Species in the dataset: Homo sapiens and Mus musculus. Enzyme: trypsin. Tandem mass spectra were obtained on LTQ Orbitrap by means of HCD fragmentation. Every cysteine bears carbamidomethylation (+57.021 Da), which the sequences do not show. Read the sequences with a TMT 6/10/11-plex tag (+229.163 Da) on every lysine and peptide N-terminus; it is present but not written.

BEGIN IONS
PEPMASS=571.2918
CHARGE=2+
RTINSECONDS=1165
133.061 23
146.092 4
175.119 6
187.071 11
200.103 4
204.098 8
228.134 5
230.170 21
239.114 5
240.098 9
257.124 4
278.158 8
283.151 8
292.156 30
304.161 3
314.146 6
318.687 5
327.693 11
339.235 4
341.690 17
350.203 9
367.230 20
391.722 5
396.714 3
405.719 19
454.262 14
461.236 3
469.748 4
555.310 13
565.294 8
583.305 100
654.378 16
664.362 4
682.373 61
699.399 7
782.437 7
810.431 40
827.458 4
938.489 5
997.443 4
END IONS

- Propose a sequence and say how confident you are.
  HSEVQQAN
Reliability: confident, 99%

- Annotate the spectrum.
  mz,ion
133.061,y1
187.071,y2-NH3
200.103,internal QA
204.098,y2
228.134,internal VQ
230.170,whole tag
257.124,internal QQ
314.146,y3-H2O
339.235,a1
341.690,b4++
367.230,b1
396.714,b5-H2O++
405.719,b5++
454.262,b2
461.236,b6-NH3++
469.748,b6++
555.310,a3
565.294,b3-H2O
583.305,b3
654.378,a4
664.362,b4-H2O
682.373,b4
782.437,a5
810.431,b5
938.489,b6

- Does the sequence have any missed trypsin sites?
  None.

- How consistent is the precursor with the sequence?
  Against the calculated m/z of 571.2936, the error is -3.1 ppm.

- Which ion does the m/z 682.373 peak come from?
  m/z 682.373 corresponds to b4, i.e. the first 4 residues (HSEV), charge 1+.

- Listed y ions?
  y1 and y2.